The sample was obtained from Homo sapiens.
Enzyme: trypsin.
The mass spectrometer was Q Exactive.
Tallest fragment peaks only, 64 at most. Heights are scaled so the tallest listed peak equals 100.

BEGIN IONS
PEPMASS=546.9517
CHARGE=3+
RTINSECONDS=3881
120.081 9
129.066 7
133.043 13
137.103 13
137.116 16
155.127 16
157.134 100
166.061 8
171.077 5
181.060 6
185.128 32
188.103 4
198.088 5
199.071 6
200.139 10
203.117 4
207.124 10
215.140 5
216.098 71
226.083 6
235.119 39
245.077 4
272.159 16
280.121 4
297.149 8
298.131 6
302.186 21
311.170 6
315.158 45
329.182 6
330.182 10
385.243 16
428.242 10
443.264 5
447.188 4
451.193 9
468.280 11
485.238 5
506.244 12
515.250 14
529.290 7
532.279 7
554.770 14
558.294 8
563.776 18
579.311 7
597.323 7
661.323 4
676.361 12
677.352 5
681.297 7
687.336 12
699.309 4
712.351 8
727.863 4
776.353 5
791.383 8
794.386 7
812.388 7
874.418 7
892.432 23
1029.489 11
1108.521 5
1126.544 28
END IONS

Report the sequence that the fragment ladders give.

The precursor ion at m/z 546.9517 carries charge 3+, so its neutral mass is 1637.833 Da.

Start at 19.018 (water plus a proton) and follow the y series from the C-terminus:
y1 155.127: +136.109 = K(+8.01)
y2 315.158: +160.031 = C(+57.02)
y3 428.242: +113.084 = L/I
y4 529.290: +101.048 = T
y5 676.361: +147.071 = F
y6 791.383: +115.022 = D
y7 892.432: +101.049 = T
y8 1029.489: +137.057 = H
y9 1126.544: +97.055 = P
Whole peptide (MH+) minus the last y ion: 512.30 = an unread stretch

Together the steps give {512.30}PHTDFTLC(cam)K(+8), with each open stretch written as its mass. L stands for leucine or isoleucine, which have the same mass.

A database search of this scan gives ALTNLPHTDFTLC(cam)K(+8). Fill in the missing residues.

512.30 Da is ALTNL, whose residues add up to 512.296.
Peptide mass: 1637.833 Da (calculated).

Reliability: high
Peak annotations:
  155.127 y1
  315.158 y2
  428.242 y3
  529.290 y4
  676.361 y5
  791.383 y6
  892.432 y7
  1029.489 y8
  515.250 y8 2+
  1126.544 y9
  563.776 y9 2+
  727.863 y12 2+
  185.128 b2
  137.116 y1-H2O
  297.149 y2-H2O
  298.131 y2-NH3
  874.418 y7-H2O
  506.244 y8-H2O 2+
  554.770 y9-H2O 2+
  157.134 a2
  188.103 internal TN-CO
  198.088 internal TN-H2O
  207.124 internal PH-CO
  215.140 internal LT
  216.098 internal TN
  235.119 internal PH
  311.170 internal LTN-H2O
  329.182 internal LTN
  451.193 internal PHTD
  699.309 internal PHTDFT
  120.081 imm(F)
  133.043 imm(C(cam))